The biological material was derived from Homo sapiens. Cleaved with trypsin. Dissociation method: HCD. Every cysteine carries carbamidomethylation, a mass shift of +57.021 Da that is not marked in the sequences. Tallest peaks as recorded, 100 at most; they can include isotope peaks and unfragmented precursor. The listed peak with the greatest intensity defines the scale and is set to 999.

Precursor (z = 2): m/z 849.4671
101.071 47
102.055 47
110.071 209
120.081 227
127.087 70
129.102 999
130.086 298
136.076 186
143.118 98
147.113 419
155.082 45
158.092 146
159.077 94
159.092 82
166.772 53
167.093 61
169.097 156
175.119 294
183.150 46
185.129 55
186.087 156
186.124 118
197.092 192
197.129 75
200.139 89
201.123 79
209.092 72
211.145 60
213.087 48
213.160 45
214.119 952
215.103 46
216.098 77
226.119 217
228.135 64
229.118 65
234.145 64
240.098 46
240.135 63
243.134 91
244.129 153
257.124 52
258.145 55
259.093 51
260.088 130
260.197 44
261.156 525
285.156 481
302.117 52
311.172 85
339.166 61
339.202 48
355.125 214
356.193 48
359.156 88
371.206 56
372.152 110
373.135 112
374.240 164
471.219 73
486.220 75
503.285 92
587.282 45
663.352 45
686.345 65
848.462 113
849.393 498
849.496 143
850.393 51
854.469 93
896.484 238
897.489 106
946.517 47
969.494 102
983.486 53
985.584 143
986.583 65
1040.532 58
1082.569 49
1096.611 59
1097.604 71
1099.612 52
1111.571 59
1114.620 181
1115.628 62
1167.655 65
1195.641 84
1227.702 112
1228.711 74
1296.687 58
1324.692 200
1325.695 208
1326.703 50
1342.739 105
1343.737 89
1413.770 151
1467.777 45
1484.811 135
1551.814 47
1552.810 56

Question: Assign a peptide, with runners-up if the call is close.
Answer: VNAADIENRVLELNK (prob. 99%)

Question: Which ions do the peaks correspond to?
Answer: immonium E at 102.055; y1-H2O at 129.102; y1-NH3 at 130.086; y1 at 147.113; int. NA-CO at 158.092; int. NA at 186.087; a2 at 186.124; b2-NH3 at 197.092; int. LN-CO at 200.139; int. DI-CO at 201.123; int. VL at 213.160; b2 at 214.119; int. LN at 228.135; int. DI at 229.118; int. IE at 243.134; y2-NH3 at 244.129; int. NAA at 257.124; y2 at 261.156; b3 at 285.156; b4-NH3 at 339.166; b4 at 356.193; int. NAAD at 372.152; y3 at 374.240; b5 at 471.219; y4 at 503.285; y11-NH3²⁺ at 663.352; b9 at 983.486; y8 at 985.584; y8 iso1 at 986.583; b10 at 1082.569; y9-H2O at 1096.611; y9-NH3 at 1097.604; y9 at 1114.620; y9 iso1 at 1115.628; a11 at 1167.655; b11 at 1195.641; y10 at 1227.702; y10 iso1 at 1228.711; a12 at 1296.687; b12 at 1324.692; y11-NH3 at 1325.695; y11-NH3 iso1 at 1326.703; y11 at 1342.739; y11 iso1 at 1343.737; y12 at 1413.770; y13-NH3 at 1467.777; y13 at 1484.811; b14 at 1551.814; b14 iso1 at 1552.810